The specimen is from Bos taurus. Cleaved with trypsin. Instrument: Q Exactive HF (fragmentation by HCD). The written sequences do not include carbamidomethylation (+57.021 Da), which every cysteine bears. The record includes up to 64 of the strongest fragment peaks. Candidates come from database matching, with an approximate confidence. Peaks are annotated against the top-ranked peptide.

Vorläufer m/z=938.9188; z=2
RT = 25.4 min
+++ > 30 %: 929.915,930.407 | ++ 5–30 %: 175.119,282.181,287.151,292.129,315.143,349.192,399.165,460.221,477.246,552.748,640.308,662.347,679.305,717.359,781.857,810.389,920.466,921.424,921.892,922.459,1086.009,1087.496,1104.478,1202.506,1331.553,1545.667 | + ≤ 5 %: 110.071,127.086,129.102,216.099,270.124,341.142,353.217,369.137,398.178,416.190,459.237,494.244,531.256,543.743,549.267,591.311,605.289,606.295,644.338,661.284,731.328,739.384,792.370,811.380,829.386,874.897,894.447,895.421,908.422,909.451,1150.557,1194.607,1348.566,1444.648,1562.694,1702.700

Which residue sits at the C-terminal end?
The residue is arginine (R).

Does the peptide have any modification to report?
No.

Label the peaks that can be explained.
175.119 [y1] | 717.359 [y5] | 1104.478 [y8] | 552.748 [y8^2] | 1348.566 [y10] | 731.328 [y11^2] | 1562.694 [y12] | 781.857 [y12^2] | 874.897 [y13^2] | 315.143 [b2] | 416.190 [b3] | 1702.700 [b13] | 829.386 [y6-17] | 543.743 [y8-18^2] | 1202.506 [y9-17] | 1331.553 [y10-17] | 1545.667 [y12-17] | 398.178 [b3-18] | 399.165 [b3-17] | 640.308 [b5-18] | 287.151 [a2] | 929.915 [p-18^2] | 930.407 [p-17^2]

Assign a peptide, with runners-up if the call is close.
- QWTLEDEEEQERER, probability 99%

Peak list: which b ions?
b2, b3 and b13.